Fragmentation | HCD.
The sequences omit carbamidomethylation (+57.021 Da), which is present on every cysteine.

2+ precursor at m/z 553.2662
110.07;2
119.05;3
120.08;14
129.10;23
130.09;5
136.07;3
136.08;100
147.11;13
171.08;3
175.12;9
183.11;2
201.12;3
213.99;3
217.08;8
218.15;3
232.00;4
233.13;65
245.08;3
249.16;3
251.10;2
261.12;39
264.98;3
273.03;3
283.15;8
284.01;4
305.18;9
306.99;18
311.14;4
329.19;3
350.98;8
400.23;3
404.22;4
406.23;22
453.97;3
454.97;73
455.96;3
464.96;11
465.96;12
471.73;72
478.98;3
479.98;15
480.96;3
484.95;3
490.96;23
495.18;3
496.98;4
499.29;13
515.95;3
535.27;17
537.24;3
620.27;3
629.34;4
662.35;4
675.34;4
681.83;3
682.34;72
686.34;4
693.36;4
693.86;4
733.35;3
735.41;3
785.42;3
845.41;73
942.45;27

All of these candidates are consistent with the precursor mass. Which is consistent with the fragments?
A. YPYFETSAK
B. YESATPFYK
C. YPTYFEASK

Candidate A. Tally of matched b and y ions: 10 for A, 3 for B and 6 for C.

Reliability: 99%
Fragment ions: F immonium (120.08), y1-18 (129.10), y1-17 (130.09), Y immonium (136.08), y1 (147.11), y2-17 (201.12), y2 (218.15), a2 (233.13), b2 (261.12), int. YF-28 (283.15), y3 (305.18), int. YF (311.14), y4 (406.23), y8^2+ (471.73), y5 (535.27), int. PYFE (537.24), y6 (682.34), y7 (845.41), y8 (942.45)